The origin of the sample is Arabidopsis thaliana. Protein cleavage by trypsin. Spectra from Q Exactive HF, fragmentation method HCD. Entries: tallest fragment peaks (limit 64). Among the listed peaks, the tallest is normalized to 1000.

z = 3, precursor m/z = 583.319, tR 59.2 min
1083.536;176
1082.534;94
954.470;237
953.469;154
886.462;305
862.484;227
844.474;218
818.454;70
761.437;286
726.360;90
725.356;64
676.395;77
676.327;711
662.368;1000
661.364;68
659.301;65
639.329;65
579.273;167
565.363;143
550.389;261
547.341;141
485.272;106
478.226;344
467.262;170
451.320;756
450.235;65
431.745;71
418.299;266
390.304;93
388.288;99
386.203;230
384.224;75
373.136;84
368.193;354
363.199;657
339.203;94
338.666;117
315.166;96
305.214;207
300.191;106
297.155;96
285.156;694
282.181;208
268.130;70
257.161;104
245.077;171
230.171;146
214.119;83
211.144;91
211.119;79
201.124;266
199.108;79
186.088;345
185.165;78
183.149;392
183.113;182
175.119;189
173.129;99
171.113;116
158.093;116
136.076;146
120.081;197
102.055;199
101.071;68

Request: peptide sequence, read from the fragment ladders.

The 3+ precursor ion, m/z 583.319, has neutral mass 1746.935 Da.

From a start of water plus a proton (19.018), the y ions read from the C-terminal end:
y1 175.119: +156.101 = R
y3 363.199: +188.080 = a gap that could be G + M, or S + T
y4 478.226: +115.027 = D
y5 579.273: +101.047 = T
y6 676.327: +97.054 = P
y8 886.462: +210.135 = a gap that could be L/I + P
Gap between the last y ion and the whole peptide (MH+): 861.48 = a gap, left open

The b-ion series, read from the N-terminus, with a start of 1.007 (one proton):
b1 418.299: +417.292 = L/I with the terminal +304.21
b2 547.341: +129.042 = E
b3 662.368: +115.027 = D
b4 761.437: +99.069 = V
b5 862.484: +101.047 = T

Sequence with mass gaps: [TMTpro]-LEDVT{210.135}PTD{188.080}R. Mass does not tell L from I, so L stands for either.

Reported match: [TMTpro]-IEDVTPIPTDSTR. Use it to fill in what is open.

- PI: calculated 210.137, observed 210.135
- ST: calculated 188.080, observed 188.080
The peptide's calculated mass is 1746.932 Da.

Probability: 99%
Annotated peaks:
| m/z | ion |
|---|---|
| 102.055 | imm(E) |
| 158.093 | y_1-NH3 |
| 171.113 | int(TP-CO) |
| 173.129 | int(VT-CO) |
| 175.119 | y_1 |
| 183.113 | int(VT-H2O) |
| 183.149 | int(PI-CO) |
| 199.108 | int(TP) |
| 201.124 | int(VT) |
| 211.144 | int(PI) |
| 245.077 | int(ED) |
| 305.214 | whole tag |
| 338.666 | y_6++ |
| 363.199 | y_3 |
| 386.203 | y_7-H2O++ |
| 390.304 | a_1 |
| 418.299 | b_1 |
| 478.226 | y_4 |
| 547.341 | b_2 |
| 579.273 | y_5 |
| 659.301 | y_6-NH3 |
| 662.368 | b_3 |
| 676.327 | y_6 |
| 761.437 | b_4 |
| 844.474 | b_5-H2O |
| 862.484 | b_5 |
| 886.462 | y_8 |